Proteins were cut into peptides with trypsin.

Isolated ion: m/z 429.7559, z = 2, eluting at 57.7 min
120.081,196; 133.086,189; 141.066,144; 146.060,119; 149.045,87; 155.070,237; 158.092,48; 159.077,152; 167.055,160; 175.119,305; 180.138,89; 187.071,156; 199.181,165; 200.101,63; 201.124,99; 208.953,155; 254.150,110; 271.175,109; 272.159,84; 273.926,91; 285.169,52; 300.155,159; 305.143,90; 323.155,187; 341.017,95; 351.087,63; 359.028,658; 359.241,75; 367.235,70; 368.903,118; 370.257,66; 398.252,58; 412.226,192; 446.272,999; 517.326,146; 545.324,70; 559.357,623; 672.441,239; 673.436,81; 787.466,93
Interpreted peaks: 158.092: y1-NH3 | 159.077: a2 | 175.119: y1 | 187.071: b2 | 201.124: IS internal | 271.175: y2-NH3 | 272.159: a3 | 300.155: b3 | 359.241: y3 | 446.272: y4 | 559.357: y5 | 672.441: y6 | 787.466: y7
Candidate: ADLISALR
Conf.: confident, 99%
Modified residues: none; Molecular formula: C37H67N11O12; Monoisotopic mass: 857.4971 Da; Error: +0.2 ppm; Intensity explained: 46%; Bonds covered: 6 of 7; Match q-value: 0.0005; Taxon: Salpingoeca rosetta; Neutral mass: 857.497 Da